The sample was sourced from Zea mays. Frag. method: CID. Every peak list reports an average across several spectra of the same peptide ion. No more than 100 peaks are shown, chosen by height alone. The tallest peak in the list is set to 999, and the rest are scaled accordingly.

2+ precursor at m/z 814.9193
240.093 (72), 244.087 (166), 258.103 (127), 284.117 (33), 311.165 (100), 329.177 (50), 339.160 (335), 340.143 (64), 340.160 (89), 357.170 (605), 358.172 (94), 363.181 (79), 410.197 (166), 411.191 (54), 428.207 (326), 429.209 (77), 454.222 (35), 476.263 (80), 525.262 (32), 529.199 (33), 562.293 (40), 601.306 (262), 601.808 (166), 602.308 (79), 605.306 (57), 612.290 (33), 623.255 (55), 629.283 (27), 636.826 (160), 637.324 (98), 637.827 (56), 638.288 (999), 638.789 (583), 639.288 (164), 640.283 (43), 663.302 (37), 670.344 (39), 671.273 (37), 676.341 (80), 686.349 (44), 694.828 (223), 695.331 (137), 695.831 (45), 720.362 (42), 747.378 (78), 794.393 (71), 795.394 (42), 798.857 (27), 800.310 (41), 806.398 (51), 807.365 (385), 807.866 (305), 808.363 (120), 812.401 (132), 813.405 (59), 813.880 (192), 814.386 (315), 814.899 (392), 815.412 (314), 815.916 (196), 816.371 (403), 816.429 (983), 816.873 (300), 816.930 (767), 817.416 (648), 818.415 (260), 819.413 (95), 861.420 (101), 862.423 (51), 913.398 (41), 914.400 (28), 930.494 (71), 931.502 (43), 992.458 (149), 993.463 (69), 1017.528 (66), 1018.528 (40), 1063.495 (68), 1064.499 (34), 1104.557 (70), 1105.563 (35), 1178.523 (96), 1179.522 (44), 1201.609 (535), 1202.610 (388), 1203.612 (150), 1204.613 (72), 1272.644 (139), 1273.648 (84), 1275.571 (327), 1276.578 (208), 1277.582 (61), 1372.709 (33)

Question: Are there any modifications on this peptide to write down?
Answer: Yes, it has carbamidomethylation on C12.

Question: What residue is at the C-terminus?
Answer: Lysine, written K.

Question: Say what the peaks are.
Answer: 562.293 = y5; 720.362 = y7; 817.416 = y8; 930.494 = y9; 1017.528 = y10; 1104.557 = y11; 1201.609 = y12; 601.306 = y12^2+; 1272.644 = y13; 636.826 = y13^2+; 686.349 = y14^2+; 258.103 = b2; 357.170 = b3; 428.207 = b4; 525.262 = b5; 612.290 = b6; 812.401 = b8; 240.093 = b2-18; 339.160 = b3-18; 340.143 = b3-17; 410.197 = b4-18; 794.393 = b8-18; 329.177 = a3; 806.398 = p-17^2+; 814.899 = p^2+; 340.160 = b3-18 isotope; 358.172 = b3 isotope; 429.209 = b4 isotope; 601.808 = y12^2+ isotope; 602.308 = y12^2+ 2nd isotope; 637.324 = y13^2+ isotope; 637.827 = y13^2+ 2nd isotope; 795.394 = b8-18 isotope; 813.405 = b8 isotope; 815.412 = p^2+ isotope; 815.916 = p^2+ 2nd isotope; 818.415 = y8 isotope; 819.413 = y8 2nd isotope; 931.502 = y9 isotope; 1018.528 = y10 isotope; 1105.563 = y11 isotope; 1202.610 = y12 isotope; 1203.612 = y12 2nd isotope; 1204.613 = y12 3rd isotope; 1273.648 = y13 isotope

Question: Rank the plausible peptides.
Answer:
1. EQVAPSSLPSAC(cam)AALK	firm, 99%

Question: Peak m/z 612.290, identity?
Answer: What appears at m/z 612.290 is b6, namely the first 6 residues (EQVAPS), charge 1+.

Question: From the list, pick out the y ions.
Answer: y5, y7, y8, y9, y10, y11, y12, y13 and y14.